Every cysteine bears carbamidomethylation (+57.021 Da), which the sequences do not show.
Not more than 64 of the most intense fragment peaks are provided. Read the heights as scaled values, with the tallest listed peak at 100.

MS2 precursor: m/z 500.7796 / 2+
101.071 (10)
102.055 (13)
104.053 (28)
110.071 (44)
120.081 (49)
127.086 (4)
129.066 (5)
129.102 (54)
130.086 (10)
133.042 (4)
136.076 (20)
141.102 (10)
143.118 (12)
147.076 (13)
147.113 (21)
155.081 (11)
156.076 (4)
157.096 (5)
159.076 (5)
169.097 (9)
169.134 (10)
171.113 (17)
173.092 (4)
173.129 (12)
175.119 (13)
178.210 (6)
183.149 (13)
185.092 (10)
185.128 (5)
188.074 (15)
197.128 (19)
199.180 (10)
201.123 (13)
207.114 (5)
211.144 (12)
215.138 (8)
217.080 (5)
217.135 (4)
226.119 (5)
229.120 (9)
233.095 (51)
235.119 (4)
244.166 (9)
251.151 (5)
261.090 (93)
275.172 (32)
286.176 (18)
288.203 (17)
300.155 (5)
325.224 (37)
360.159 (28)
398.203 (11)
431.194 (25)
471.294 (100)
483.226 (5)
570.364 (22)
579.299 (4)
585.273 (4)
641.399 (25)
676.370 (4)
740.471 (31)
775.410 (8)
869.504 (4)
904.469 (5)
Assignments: y1 147.076, y2 275.172, y4 471.294, y5 570.364, y6 641.399, y7 740.471, y8 869.504, b2 261.090, b3 360.159, b4 431.194, y1-H2O 129.066, a2 233.095, VA-CO internal 143.118, VP-CO internal 169.134, VA internal 171.113, VP internal 197.128, EV-CO internal 201.123, EV internal 229.120, EVA internal 300.155, PVK internal 325.224, Q immonium 101.071, E immonium 102.055, M immonium 104.053
First choice: MEVAVPVKQ
Assignment confidence: 99%
PTMs: none; Formula: C44H77N11O13S; Calculated mass: 999.5423 Da; Explained intensity: 56%; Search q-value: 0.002; Peptide ends: one end was not made by the enzyme

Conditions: Conditions of this sample: run type: standard; material: synthetic tryptic peptide pool. MS2 spectra: HCD, acquired on Orbitrap Fusion ETD. No biological sample was used; the peptides were synthesised.